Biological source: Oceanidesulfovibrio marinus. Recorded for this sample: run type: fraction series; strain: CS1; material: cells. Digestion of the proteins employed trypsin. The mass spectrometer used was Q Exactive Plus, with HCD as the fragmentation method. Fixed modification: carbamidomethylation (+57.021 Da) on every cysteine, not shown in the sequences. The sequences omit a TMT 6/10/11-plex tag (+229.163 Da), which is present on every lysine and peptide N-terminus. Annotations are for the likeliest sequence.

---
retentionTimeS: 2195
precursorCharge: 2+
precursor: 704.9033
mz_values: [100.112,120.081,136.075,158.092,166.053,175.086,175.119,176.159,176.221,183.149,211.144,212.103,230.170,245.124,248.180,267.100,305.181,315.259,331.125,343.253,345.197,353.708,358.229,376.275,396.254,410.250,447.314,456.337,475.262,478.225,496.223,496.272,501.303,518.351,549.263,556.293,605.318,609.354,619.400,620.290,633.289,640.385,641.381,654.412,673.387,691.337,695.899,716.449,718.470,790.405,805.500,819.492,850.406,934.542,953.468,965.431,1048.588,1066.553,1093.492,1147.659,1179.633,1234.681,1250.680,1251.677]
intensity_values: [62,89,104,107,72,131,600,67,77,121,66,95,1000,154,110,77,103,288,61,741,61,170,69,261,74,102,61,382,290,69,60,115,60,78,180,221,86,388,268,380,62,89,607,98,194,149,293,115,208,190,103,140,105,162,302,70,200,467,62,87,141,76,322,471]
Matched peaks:
175.119	y1 +R
475.262	y4 +NVS
691.337	y6 +SE
790.405	y7 +V
953.468	y8 +Y
1066.553	y9 +L
343.253	b1 +L
456.337	b2 +L
619.400	b3 +Y
718.470	b4 +V
805.500	b5 +S
934.542	b6 +E
1048.588	b7 +N
1147.659	b8 +V
1234.681	b9 +S
158.092	y1-NH3
245.124	y2-NH3
315.259	a1
695.899	precursor-H2O 2+
331.125	SEN internal
136.075	imm. Y
230.170	cleaved tag
Call: LLYVSENVSR 99%
Calculated monoisotopic mass: 1407.7925 Da
Error: -0.3 ppm
Share of listed intensity explained: 51%
Cleavages seen: 9 of 9
Precursor neutral mass: 1407.792 Da
Order not fixed by the main ion series: none